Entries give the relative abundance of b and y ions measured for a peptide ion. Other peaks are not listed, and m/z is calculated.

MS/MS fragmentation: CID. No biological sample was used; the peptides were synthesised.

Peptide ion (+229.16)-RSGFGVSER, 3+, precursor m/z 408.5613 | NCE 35
175.119 45 y1
193.639 3 b1++
237.155 2 b2++
245.635 1 y4++
265.666 3 b3++
304.162 3 y2
339.200 3 b4++
367.711 12 b5++
376.190 4 y7++
386.271 4 b1
391.194 25 y3
417.245 12 b6++
460.761 29 b7++
473.303 1 b2
490.262 7 y4
525.282 100 b8++
530.325 1 b3
547.283 20 y5
694.352 1 y6
734.415 2 b5
751.373 2 y7
833.483 1 b6
838.405 1 y8

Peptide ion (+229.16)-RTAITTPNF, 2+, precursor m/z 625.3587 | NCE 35
280.129 14 y2
336.224 4 b4++
377.182 75 y3
386.271 5 b1
386.748 5 b5++
437.271 21 b6++
478.230 19 y4
485.798 11 b7++
487.319 4 b2
542.819 100 b8++
558.356 7 b3
579.277 4 y5
671.440 26 b4
772.488 16 b5
873.536 86 b6
1084.631 5 b8

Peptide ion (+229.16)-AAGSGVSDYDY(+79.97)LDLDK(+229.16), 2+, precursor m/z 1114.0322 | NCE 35
372.244 7 b2
376.276 92 y1
429.266 11 b3
491.303 15 y2
516.298 16 b4
573.319 24 b5
604.387 78 y3
672.388 50 b6
677.312 1 y8++
719.414 21 y4
734.826 7 y9++
759.420 17 b7
778.342 3 y10++
827.876 32 y11++
832.498 16 y5
856.387 25 y12++
874.447 100 b8
899.903 6 y13++
928.414 14 y14++
963.932 8 y15++
1037.510 33 b9
1075.527 64 y6
1152.537 68 b10
1190.554 24 y7
1353.618 71 y8
1395.567 12 b11
1468.645 13 y9
1508.651 9 b12
1555.677 32 y10
1623.678 40 b13
1654.745 8 y11
1711.766 13 y12
1736.762 11 b14
1798.799 6 y13
1851.789 55 b15
1855.820 8 y14
1926.857 7 y15

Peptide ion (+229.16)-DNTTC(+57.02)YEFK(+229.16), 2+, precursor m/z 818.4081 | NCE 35
345.197 41 b1
376.276 41 y1
459.240 20 b2
488.244 2 y5++
523.344 100 y2
560.288 26 b3
589.292 3 y7++
652.387 37 y3
661.335 25 b4
821.366 9 b5
975.481 42 y5
984.429 28 b6
1076.528 45 y6
1113.472 83 b7
1177.576 22 y7
1260.540 35 b8
1291.619 47 y8

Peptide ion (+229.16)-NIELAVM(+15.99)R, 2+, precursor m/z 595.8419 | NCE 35
175.119 5 y1
322.154 2 y2
344.213 16 b1
421.223 3 y3
457.297 11 b2
492.260 7 y4
586.340 100 b3
605.344 23 y5
699.424 12 b4
734.387 11 y6
770.461 35 b5
847.471 11 y7
869.529 34 b6
1016.565 18 b7

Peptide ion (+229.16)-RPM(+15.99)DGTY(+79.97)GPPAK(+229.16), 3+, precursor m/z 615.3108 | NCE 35
242.166 1 b2++
272.686 31 y3++
315.683 6 b3++
321.213 28 y4++
349.724 3 y5++
373.197 100 b4++
376.276 29 y1
386.271 22 b1
401.708 14 b5++
447.313 12 y2
452.231 7 b6++
471.238 3 y6++
483.324 4 b2
521.762 6 y7++
544.366 56 y3
550.273 13 y8++
573.746 38 b7++
602.257 29 b8++
607.786 6 y9++
630.359 3 b3
641.418 37 y4
650.783 14 b9++
681.304 6 y10++
698.440 46 y5
699.310 15 b10++
729.831 29 y11++
734.828 7 b11++
745.386 7 b4
802.408 3 b5
903.456 2 b6
941.469 9 y6
1042.517 11 y7
1099.539 33 y8
1146.485 2 b7
1203.507 6 b8
1214.566 1 y9

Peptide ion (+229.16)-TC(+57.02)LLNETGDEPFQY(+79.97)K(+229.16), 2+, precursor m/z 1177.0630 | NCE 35
376.276 13 y1
491.249 7 b2
604.333 13 b3
618.281 2 y7++
619.305 7 y2
646.792 2 y8++
717.417 20 b4
747.364 2 y3
818.858 2 y11++
831.460 20 b5
875.400 3 y12++
894.432 12 y4
931.942 1 y13++
960.502 37 b6
991.485 71 y5
1011.958 8 y14++
1061.550 22 b7
1118.571 18 b8
1120.528 31 y6
1233.598 100 b9
1235.555 15 y7
1292.576 18 y8
1362.641 44 b10
1393.624 21 y9
1522.666 3 y10
1606.762 8 b12
1636.709 12 y11
1734.821 6 b13
1749.793 6 y12
1862.877 3 y13
1977.850 6 b14

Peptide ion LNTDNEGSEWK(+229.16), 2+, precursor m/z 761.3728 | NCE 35
228.134 2 b2
329.182 3 b3
376.276 66 y1
444.209 7 b4
539.772 10 y7++
558.252 6 b5
562.355 98 y2
597.285 2 y8++
647.809 42 y9++
687.294 16 b6
691.398 41 y3
704.831 10 y10++
744.316 30 b7
778.430 28 y4
831.348 4 b8
835.451 100 y5
960.391 10 b9
964.494 24 y6
1078.537 22 y7
1146.470 10 b10
1193.564 11 y8
1294.611 8 y9

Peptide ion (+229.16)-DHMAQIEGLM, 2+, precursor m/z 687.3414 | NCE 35
406.700 16 b5++
449.206 7 y4
463.242 8 b6++
482.256 2 b2
527.763 14 b7++
556.274 100 b8++
562.291 1 y5
613.297 32 b3
812.392 10 b5
925.476 9 b6
1054.519 2 b7
1111.540 2 b8

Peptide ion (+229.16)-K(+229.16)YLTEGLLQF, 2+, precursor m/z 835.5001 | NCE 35
294.145 1 y2
547.337 12 b5++
575.847 24 b6++
587.428 3 b1
632.389 55 b7++
688.931 61 b8++
750.491 2 b2
752.961 100 b9++
807.425 1 y7
863.576 4 b3
964.623 3 b4
1093.666 6 b5
1150.687 3 b6
1263.771 10 b7
1376.855 12 b8

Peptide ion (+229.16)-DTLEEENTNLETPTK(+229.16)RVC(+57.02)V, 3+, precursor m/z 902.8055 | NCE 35
345.197 22 b1
446.245 10 b2
533.286 5 y4
544.826 16 y7++
559.329 17 b3
595.350 62 y8++
659.871 5 y9++
688.371 33 b4
716.413 7 y10++
773.435 9 y11++
817.414 31 b5
823.958 7 y12++
880.980 36 y13++
890.544 12 y5
945.501 19 y14++
946.457 55 b6
991.592 5 y6
1010.023 29 y15++
1060.500 14 b7
1074.544 19 y16++
1087.565 9 b15++
1088.645 43 y7
1131.086 21 y17++
1161.547 10 b8
1165.616 2 b16++
1181.610 100 y18++
1189.693 29 y8
1215.150 2 b17++
1275.590 93 b9
1318.735 17 y9
1388.674 7 b10
1431.819 3 y10
1517.717 22 b11
1545.862 2 y11
1618.765 5 b12
1646.910 2 y12